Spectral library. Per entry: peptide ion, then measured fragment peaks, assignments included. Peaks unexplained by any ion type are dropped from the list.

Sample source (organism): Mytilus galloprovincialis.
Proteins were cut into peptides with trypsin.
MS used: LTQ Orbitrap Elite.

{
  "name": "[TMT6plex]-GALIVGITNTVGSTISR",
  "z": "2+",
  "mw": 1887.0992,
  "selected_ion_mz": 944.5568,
  "msms": [[1205.646, 9999, "y12+"], [471.313, 8745, "b3+"], [1304.720, 6957, "y13+"], [584.398, 6281, "b4+"], [358.229, 4627, "b2+"], [740.487, 4573, "b6+"], [1035.545, 4052, "y10+"], [683.467, 4032, "b5+"], [175.119, 2819, "y1+"], [1417.794, 2815, "y14+"], [330.235, 2800, "a2+"], [230.170, 2623, "tag ion"], [1713.972, 2405, "b16+"], [443.318, 2374, "a3+"], [1531.872, 1994, "y15+ isotope"], [853.568, 1976, "b7+"], [556.402, 1958, "a4+"], [1530.880, 1762, "y15+"], [287.192, 1237, "b1+"], [1148.620, 1233, "y11+"], [620.336, 1141, "y6+"], [934.492, 1074, "y9+"], [245.125, 805, "y2-NH3+"], [1188.621, 794, "y12-NH3+"], [262.151, 679, "y2+"], [1287.704, 585, "y13-NH3+"], [954.615, 576, "b8+"], [825.579, 520, "a7+"], [655.468, 507, "a5+"]]
}
Estimated confidence: 99%

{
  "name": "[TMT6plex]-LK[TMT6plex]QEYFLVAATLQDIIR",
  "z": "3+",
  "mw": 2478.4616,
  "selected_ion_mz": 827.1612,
  "msms": [[1000.577, 9999, "y9+"], [1099.645, 7475, "y10+"], [1212.732, 4912, "y11+"], [230.170, 4804, "tag ion"], [929.542, 3857, "y8+"], [401.287, 2776, "y3+"], [1359.794, 2527, "y12+"], [175.119, 2469, "y1+"], [957.616, 2193, "b4+"], [858.506, 2164, "y7+"], [1239.745, 1567, "a6+"], [343.254, 1461, "b1+"], [1523.853, 1356, "y13+ isotope"], [120.081, 1286, "imm F"], [1522.861, 1233, "y13+"], [1267.741, 1140, "b6+"], [315.259, 1104, "a1+"], [757.458, 1076, "y6+"], [1120.680, 1058, "b5+"], [1779.953, 995, "y15+"], [1651.885, 941, "y14+"], [1092.676, 897, "a5+"], [357.177, 820, "LQD internal"], [644.374, 779, "y5+"], [516.312, 718, "y4+"], [271.176, 666, "y2-NH3+"], [634.376, 631, "b6++"], [1380.822, 587, "b7+"], [136.075, 585, "imm Y"], [244.092, 471, "QD internal"], [288.204, 450, "y2+"], [700.513, 439, "b2+"], [560.841, 409, "b5++"], [690.917, 395, "b7++"], [242.150, 383, "LQ internal"], [458.223, 352, "TLQD internal"], [158.092, 340, "y1-NH3+"], [1195.710, 340, "y11-NH3+"], [343.196, 329, "TLQ internal"], [1081.630, 327, "y10-H2O+"]]
}
Estimated confidence: 99%

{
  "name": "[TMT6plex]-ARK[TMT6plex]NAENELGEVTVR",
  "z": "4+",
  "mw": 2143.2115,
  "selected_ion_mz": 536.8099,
  "msms": [[660.366, 9999, "y6+"], [230.170, 9633, "tag ion"], [773.453, 3408, "y7+"], [474.304, 2313, "y4+"], [272.192, 1943, "b3+++"], [175.119, 1857, "y1+"], [102.055, 1439, "imm E"], [375.234, 1048, "y3+"], [158.092, 980, "y1-NH3+"], [257.160, 938, "y2-NH3+"], [358.207, 682, "y3-NH3+"], [603.337, 609, "y5+"], [884.494, 600, "y8-H2O+"], [387.184, 453, "GEVT internal"]]
}
Estimated confidence: 99%